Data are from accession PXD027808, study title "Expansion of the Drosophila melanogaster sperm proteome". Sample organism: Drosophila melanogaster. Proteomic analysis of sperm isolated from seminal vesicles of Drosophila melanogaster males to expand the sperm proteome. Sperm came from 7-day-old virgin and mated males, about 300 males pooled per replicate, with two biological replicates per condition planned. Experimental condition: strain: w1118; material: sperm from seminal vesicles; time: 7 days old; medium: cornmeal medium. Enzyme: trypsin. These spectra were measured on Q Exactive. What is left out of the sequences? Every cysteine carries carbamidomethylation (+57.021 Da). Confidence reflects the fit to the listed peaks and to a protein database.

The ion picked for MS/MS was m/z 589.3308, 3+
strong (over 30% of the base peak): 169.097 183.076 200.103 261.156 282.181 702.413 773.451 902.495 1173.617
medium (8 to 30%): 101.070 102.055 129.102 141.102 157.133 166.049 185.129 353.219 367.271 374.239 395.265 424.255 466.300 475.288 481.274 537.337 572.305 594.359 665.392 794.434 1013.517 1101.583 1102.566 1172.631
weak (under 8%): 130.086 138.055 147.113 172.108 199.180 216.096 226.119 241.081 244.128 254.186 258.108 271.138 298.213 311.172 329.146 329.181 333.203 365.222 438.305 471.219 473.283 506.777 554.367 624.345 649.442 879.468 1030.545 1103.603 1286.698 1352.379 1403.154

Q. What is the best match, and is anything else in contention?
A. AQPALIAAQEALNTLNK
How sure: 99%
Not ruled out: none close

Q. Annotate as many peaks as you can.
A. 147.113 y(1) | 261.156 y(2) | 374.239 y(3) | 475.288 y(4) | 702.413 y(6) | 773.451 y(7) | 902.495 y(8) | 1030.545 y(9) | 1101.583 y(10) | 1172.631 y(11) | 200.103 b(2) | 481.274 b(5) | 594.359 b(6) | 665.392 b(7) | 129.102 y(1)-H2O | 130.086 y(1)-NH3 | 244.128 y(2)-NH3 | 572.305 y(5)-NH3 | 1013.517 y(9)-NH3 | 506.777 y(9)-H2O²⁺ | 183.076 b(2)-NH3 | 172.108 a(2) | 141.102 int PA-CO | 157.133 int AL-CO | 169.097 int PA | 185.129 int AL | 216.096 int NT | 226.119 int QP | 258.108 int QE | 271.138 int AAQ | 282.181 int PAL | 298.213 int ALI | 311.172 int LNT-H2O | 329.146 int AQE | 329.181 int LNT | 395.265 int PALI | 466.300 int PALIA | 537.337 int PALIAA | 101.070 Q immonium | 102.055 E immonium

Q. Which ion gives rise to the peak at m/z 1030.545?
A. mz=1030.545; ion=y(9); description=the last 9 residues (QEALNTLNK), charge 1+

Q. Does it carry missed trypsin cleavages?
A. No.

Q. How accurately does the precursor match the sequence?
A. Calculated m/z: 589.3317; error: -1.6 ppm.